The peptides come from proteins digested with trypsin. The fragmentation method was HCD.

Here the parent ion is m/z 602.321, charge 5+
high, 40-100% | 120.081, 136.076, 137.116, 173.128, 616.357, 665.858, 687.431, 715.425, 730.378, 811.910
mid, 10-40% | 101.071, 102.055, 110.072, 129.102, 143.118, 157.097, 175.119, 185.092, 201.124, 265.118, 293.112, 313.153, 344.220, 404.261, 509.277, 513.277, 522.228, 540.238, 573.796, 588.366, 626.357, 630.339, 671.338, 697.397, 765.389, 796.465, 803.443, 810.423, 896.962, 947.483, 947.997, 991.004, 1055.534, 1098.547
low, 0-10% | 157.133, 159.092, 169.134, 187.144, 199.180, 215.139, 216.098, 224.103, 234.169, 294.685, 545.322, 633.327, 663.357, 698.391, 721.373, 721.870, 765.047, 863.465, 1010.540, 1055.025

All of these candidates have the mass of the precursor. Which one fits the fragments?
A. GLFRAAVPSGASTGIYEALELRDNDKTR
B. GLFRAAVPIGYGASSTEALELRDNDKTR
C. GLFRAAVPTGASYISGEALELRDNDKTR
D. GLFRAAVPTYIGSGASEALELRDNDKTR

GLFRAAVPSGASTGIYEALELRDNDKTR, labeled A.

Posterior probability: 0.99
Fragment assignments: imm. E (102.055); imm. F (120.081); imm. Y (136.076); a_2 (143.118); int PS-28 (157.097); y_1 (175.119); int PS (185.092); int SGA (216.098); int YE-28 (265.118); int YE (293.112); int PSGA (313.153); y_3 (404.261); y_8^2+ (509.277); b_5 (545.322); y_9^2+ (573.796); a_6 (588.366); b_6 (616.357); y_10^2+ (630.339); y_5 (633.327); y_11^2+ (665.858); a_7 (687.431); b_7-17 (698.391); b_7 (715.425); y_12-18^2+ (721.373); y_12-17^2+ (721.870); y_12^2+ (730.378); y_21^3+ (765.047); y_13^2+ (811.910); y_15^2+ (896.962); y_16^2+ (947.483); y_17^2+ (991.004); b_11-17 (1010.540); y_19^2+ (1055.025); y_19^2+ 13C (1055.534); y_20^2+ (1098.547)